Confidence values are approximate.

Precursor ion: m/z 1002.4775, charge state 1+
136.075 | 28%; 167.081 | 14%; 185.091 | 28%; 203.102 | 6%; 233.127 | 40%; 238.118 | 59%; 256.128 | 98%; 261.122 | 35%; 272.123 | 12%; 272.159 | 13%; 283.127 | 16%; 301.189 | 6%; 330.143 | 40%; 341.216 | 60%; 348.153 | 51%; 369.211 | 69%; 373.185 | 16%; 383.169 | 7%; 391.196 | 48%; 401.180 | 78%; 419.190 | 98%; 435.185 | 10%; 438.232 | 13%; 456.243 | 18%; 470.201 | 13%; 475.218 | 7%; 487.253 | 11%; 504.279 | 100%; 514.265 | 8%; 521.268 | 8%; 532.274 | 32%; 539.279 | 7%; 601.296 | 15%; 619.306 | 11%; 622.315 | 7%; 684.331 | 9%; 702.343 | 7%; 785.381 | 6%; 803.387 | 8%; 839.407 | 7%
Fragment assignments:
y2 +TY: 283.13
y8: 839.41
b2 +YP: 261.12
b3 +S: 348.15
b4 +A: 419.19
b5 +I: 532.27
b6 +S: 619.31
b4-H2O: 401.18
b5-H2O: 514.27
b6-H2O: 601.30
b7-H2O: 702.34
b8-H2O: 803.39
a2: 233.13
a4: 391.20
a5: 504.28
PSA-H2O internal: 238.12
PSA internal: 256.13
SAI internal: 272.16
PSAI internal: 369.21
PSAIS internal: 456.24
imm(Y): 136.08
ID: YPSAISTTY (0.99)
Calculated mass: 1001.4706 Da | Backbone bonds with an ion: 7 of 8 | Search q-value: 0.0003

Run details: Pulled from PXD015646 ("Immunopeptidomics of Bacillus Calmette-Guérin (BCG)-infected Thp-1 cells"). Sample conditions: organism: Homo sapiens infected with Mycobacterium bovis BCG; strain: THP-1; material: macrophage-like cells (PMA-differentiated); treatment: infection with BCG-GFP; extract: HLA class I-bound peptides (W6/32 immunoprecipitation); fraction: pooled odd HPLC fractions. Digestion enzyme: none used. The peptides were measured on Orbitrap Fusion Lumos.